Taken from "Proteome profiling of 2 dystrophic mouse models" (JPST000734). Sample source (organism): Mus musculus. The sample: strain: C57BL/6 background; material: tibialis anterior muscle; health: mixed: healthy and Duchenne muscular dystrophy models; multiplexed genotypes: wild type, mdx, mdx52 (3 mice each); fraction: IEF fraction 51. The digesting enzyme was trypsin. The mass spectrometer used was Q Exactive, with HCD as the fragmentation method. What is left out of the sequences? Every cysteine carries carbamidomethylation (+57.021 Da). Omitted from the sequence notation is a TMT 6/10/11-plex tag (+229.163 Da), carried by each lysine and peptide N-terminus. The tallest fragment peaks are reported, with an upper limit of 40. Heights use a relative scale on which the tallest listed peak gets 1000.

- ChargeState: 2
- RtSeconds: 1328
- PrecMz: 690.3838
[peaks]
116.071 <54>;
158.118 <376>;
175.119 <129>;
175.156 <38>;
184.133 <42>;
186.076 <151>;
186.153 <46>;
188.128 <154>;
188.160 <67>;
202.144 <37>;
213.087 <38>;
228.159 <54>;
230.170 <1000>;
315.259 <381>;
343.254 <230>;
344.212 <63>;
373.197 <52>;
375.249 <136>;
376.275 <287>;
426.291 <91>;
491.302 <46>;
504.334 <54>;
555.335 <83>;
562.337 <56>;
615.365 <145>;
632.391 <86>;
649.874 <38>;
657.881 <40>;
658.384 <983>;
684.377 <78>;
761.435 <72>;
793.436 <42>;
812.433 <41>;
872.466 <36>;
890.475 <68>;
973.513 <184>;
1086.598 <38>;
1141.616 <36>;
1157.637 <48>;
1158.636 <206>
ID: IM[+15.9949]EEQQK, probability 0.99
PTMs: oxidation on M2
Formula: C53[13C]8H104N12[15N]2O19S
Precursor error: -0.1 ppm
Intensity explained: 66%
Bond coverage: 6 of 6
Protein: N-alpha-acetyltransferase 35, NatC auxiliary subunit (Naa35, Q6PHQ8)
Location: 550-556
Taxon: Mus musculus
Observed mass: 1378.753 Da
Assigned peaks: tag ion 230.170, prec-CH4SO++ 658.384, a1 315.259, y1 376.275, b1 343.254, y6-CH4SO 973.513, y3-NH3 615.365, b2-CH4SO 426.291, y3 632.391, b3-CH4SO 555.335, b4-CH4SO 684.377, y4 761.435, y5 890.475, y2 504.334, b5-CH4SO 812.433, y5-H2O 872.466